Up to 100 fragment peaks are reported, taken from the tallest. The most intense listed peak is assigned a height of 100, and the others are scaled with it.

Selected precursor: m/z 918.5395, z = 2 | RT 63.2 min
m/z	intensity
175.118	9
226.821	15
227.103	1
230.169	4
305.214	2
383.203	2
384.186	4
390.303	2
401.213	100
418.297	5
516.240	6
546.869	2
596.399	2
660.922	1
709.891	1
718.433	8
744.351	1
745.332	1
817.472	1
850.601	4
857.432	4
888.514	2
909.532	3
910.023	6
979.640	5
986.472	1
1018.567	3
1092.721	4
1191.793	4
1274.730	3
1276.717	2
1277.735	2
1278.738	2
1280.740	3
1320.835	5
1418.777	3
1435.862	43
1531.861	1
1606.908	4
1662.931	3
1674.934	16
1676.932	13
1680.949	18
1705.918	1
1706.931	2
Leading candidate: [TMTpro]-IK[TMTpro]ELVEDPER (99%)
PTMs: a TMTpro tag on the N-terminus and a TMTpro tag on K2
Monoisotopic mass: 1835.0650 Da
Precursor error: -0.3 ppm
Bonds covered: 8 of 9
Observed mass: 1835.064 Da
Order not shown by the fragments: P8-E9
Peak annotations: y(3) at 401.213, b(7) at 1435.862, y(1) at 175.118, b(7)++ at 718.433, y(4) at 516.240, p-NH3++ at 910.023, b(3) at 979.640, b(6) at 1320.835, b(1) at 418.297, y(3)-NH3 at 384.186, b(2) at 850.601, y(7) at 857.432, b(4) at 1092.721, b(5) at 1191.793, y(9) at 1418.777, p-H2O++ at 909.532, y(3)-H2O at 383.203, b(5)++ at 596.399, intact tag at 305.214, a(1) at 390.303, y(9)++ at 709.891, y(8) at 986.472, y(6) at 744.351, internal PE at 227.103, b(6)++ at 660.922

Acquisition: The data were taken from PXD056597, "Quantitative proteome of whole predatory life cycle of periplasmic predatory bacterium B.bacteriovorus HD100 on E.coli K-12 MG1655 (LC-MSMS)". The sample derives from Bdellovibrio bacteriovorus HD100. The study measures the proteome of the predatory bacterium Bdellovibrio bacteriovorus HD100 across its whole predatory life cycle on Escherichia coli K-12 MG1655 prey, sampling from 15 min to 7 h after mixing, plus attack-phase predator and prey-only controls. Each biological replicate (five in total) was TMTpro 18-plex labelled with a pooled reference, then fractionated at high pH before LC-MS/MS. Experimental condition: strain: HD100 and K-12 MG1655; material: cell pellet; genotype: wild type; medium: Ca/HEPES buffer. Cleaved with trypsin. Run on Orbitrap Fusion Lumos.